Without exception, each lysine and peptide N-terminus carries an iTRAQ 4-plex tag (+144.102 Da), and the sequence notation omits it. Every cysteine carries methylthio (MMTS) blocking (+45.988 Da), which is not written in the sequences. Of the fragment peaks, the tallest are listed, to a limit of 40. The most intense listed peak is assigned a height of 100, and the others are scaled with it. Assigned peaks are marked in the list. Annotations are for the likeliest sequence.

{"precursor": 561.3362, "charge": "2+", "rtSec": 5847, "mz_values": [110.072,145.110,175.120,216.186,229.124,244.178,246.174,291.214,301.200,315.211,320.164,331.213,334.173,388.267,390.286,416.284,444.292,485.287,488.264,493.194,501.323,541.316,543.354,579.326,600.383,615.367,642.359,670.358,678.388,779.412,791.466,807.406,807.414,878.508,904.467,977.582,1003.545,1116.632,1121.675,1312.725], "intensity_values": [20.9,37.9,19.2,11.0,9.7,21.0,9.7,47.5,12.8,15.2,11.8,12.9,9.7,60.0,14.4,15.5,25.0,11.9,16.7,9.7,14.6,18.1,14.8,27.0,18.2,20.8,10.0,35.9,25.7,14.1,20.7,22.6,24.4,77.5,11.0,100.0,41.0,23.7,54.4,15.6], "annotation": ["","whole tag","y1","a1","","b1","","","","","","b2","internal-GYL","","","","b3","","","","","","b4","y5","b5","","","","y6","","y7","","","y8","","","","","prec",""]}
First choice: VSLVGYLAR
Estimated confidence: 0.99
Modified residues: only the fixed ones | Formula: C49[13C]3H88N13[15N]O13 | Monoisotopic mass: 1120.6726 Da | Bonds covered: 6 of 8 | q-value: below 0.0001 | Neutral mass: 1120.658 Da | Order not shown by the fragments: Y6-A8

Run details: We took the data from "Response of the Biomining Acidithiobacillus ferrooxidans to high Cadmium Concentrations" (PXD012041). Biological source: Acidithiobacillus ferrooxidans ATCC 53993. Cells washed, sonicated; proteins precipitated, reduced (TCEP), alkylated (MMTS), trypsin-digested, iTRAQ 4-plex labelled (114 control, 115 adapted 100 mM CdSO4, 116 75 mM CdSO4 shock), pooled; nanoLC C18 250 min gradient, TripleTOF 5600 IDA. Sample details: strain: ATCC 53993; material: cells; itraq mix: control (114), adapted to 100 mM CdSO4 (115), 60 min shock in 75 mM CdSO4 (116). Digestion enzyme: trypsin. MS instrument: TripleTOF 5600.